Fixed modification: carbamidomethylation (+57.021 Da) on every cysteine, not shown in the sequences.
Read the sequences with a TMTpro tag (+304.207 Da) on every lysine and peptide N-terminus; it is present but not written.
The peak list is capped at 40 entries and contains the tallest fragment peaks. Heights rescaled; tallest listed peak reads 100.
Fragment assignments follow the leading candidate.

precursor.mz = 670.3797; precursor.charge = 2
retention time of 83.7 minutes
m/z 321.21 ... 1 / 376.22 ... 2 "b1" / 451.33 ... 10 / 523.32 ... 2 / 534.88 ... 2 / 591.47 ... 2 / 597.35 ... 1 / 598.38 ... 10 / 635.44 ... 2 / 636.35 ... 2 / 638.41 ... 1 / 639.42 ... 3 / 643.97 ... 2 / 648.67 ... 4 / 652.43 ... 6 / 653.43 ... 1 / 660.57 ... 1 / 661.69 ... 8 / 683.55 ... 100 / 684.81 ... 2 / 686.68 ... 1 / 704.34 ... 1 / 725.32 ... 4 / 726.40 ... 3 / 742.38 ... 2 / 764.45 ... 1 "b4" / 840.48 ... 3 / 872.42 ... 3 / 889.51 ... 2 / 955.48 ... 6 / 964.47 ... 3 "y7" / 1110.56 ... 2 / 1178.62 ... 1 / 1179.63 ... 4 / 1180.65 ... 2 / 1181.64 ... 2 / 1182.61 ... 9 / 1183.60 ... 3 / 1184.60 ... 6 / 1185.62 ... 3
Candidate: AFIQQCIR (confidence 0.90)
Modifications: only the fixed ones; Matched intensity: 3%; Organism: Homo sapiens; Order taken from the database: F2-Q4, Q5-R8

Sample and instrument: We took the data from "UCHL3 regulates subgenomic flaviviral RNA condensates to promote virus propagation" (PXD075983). Sampled organism(s): Homo sapiens. Digestion of the proteins employed trypsin. Acquisition: CID on Q Exactive HF. Low-resolution MS/MS; allow 0.5 m/z on fragment masses.